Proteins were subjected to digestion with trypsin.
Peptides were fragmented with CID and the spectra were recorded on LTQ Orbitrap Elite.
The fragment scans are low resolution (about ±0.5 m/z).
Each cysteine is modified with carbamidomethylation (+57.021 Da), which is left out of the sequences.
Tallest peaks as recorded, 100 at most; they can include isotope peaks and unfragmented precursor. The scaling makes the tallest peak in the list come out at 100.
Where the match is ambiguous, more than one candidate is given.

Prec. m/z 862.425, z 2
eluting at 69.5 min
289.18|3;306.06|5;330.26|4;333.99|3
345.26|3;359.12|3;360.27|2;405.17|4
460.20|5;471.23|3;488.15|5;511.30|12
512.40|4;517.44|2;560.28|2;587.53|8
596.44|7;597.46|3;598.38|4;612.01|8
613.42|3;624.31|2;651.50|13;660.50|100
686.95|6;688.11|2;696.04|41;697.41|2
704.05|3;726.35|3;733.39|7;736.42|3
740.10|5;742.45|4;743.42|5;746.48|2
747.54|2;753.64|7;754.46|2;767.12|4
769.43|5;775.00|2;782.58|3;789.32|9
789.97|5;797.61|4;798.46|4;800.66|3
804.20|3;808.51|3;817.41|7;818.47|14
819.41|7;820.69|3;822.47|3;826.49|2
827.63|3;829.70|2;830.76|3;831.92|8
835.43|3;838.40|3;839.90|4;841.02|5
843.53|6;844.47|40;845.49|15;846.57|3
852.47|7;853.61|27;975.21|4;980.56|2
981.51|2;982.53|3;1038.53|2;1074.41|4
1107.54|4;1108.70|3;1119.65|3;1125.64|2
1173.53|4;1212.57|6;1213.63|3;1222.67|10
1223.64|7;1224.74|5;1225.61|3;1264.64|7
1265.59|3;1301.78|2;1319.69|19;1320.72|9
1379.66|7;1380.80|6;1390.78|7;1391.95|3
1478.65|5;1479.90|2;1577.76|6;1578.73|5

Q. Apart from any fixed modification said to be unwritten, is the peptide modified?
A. None to report.

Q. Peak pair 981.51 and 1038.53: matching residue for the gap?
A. Observed difference: 57.02. Matching residue: glycine (G). Residue mass: 57.02.

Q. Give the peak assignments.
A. 345.26 y3, 981.51 y8, 1038.53 y9, 1125.64 y10, 1222.67 y11, 612.01 y11++, 1319.69 y12, 660.50 y12++, 1390.78 y13, 696.04 y13++, 405.17 b3, 743.42 b7, 1264.64 b11, 1379.66 b12, 1478.65 b13, 1577.76 b14, 789.32 b14++, 1107.54 y10-H2O, 1301.78 y12-H2O, 651.50 y12-H2O++, 853.61 p-H2O++, 1108.70 y10-H2O isotope, 1223.64 y11 isotope, 1265.59 b11 isotope, 1320.72 y12 isotope, 1380.80 b12 isotope, 1391.95 y13 isotope, 1578.73 b14 isotope

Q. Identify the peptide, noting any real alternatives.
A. WFAPPSGSYRDDVVK (99%)

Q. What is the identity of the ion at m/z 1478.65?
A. m/z 1478.65 is b13: the first 13 residues (WFAPPSGSYRDDV), charge 1+.